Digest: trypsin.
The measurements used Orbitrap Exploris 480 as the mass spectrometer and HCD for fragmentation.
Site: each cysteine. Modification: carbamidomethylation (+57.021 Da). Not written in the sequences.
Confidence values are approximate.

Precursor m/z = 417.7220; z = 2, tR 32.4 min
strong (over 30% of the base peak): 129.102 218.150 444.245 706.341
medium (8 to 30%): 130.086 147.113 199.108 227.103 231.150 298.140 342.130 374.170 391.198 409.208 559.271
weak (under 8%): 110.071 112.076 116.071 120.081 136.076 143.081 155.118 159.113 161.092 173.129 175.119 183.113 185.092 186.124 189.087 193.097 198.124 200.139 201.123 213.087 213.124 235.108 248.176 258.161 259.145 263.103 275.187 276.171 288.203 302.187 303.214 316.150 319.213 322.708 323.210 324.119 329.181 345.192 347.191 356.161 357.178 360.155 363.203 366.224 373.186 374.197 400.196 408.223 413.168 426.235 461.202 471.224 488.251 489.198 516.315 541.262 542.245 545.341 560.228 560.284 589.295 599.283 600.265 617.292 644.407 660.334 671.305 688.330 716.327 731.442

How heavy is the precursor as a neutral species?
The neutral mass is 833.429 Da, from (m/z − 1.00728) × 2.

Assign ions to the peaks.
147.113 = y1 +K, 218.150 = y2 +A, 347.191 = y3 +E, 444.245 = y4 +P, 559.271 = y5 +D, 706.341 = y6 +F, 276.171 = b2 +KF, 391.198 = b3 +D, 488.251 = b4 +P, 617.292 = b5 +E, 688.330 = b6 +A, 129.102 = y1-H2O, 130.086 = y1-NH3, 200.139 = y2-H2O, 201.123 = y2-NH3, 329.181 = y3-H2O, 426.235 = y4-H2O, 541.262 = y5-H2O, 542.245 = y5-NH3, 258.161 = b2-H2O, 259.145 = b2-NH3, 373.186 = b3-H2O, 374.170 = b3-NH3, 471.224 = b4-NH3, 599.283 = b5-H2O, 600.265 = b5-NH3, 671.305 = b6-NH3, 248.176 = a2, 363.203 = a3, 589.295 = a5, 660.334 = a6, 409.208 = p-NH3++, 185.092 = int. DP-CO, 199.108 = int. PE-CO, 213.087 = int. DP, 227.103 = int. PE, 235.108 = int. FD-CO, 263.103 = int. FD, 298.140 = int. PEA, 324.119 = int. DPE-H2O, 342.130 = int. DPE, 360.155 = int. FDP, 413.168 = int. DPEA, 489.198 = int. FDPE, 120.081 = immonium F

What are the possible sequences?
#1 KFDPEAK	99%